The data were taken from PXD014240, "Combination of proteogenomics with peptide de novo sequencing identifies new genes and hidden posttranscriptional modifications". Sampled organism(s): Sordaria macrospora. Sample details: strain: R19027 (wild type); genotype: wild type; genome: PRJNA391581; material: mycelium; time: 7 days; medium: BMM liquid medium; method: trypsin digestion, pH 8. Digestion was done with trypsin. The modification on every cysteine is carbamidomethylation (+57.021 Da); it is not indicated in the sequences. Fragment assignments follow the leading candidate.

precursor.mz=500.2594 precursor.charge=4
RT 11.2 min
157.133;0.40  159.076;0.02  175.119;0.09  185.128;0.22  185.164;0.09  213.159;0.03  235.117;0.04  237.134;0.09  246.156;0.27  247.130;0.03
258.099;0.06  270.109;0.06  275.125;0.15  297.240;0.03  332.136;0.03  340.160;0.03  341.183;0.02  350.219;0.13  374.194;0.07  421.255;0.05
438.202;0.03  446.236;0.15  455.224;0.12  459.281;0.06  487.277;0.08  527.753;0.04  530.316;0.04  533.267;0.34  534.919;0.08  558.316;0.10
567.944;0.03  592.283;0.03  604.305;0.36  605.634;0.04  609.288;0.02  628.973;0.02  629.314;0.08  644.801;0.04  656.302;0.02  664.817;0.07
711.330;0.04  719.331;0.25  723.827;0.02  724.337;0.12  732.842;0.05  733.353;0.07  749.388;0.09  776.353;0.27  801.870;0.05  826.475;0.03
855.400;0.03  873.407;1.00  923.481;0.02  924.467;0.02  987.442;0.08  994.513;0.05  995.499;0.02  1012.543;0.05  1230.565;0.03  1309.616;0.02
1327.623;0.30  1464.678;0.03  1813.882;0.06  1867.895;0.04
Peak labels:
157.133: a2
159.076: internal AS
175.119: y1
185.128: b2
185.164: internal IV-CO
213.159: internal IV
235.117: internal HP
237.134: internal VH
246.156: y2
247.130: internal HH-CO
270.109: internal PGD
275.125: internal HH
341.183: internal PDK
350.219: internal IVH
374.194: internal VHH
421.255: internal AIVH
446.236: y4
455.224: internal PDKN
487.277: internal IVHH
533.267: y5
604.305: y6
719.331: y7
724.337: y14-NH3++
732.842: y14++
776.353: y8
855.400: y9-H2O
873.407: y9
987.442: y10
1230.565: y12
1309.616: y13-H2O
1327.623: y13
1464.678: y14
1813.882: y17
1867.895: y18-NH3
Proposed peptides: {"LAIVHHPDKNPGDASAEAR": "99%"}
Elemental formula: C85H136N28O28 | Monoisotopic mass: 1997.0079 Da | Share of listed intensity explained: 79% | Backbone bonds with an ion: 13 of 18 | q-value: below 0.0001 | From protein: J domain-containing protein (SMACR_02254, A0A8S8ZID9) | Residues: 681-699 | Protein's organism: Sordaria macrospora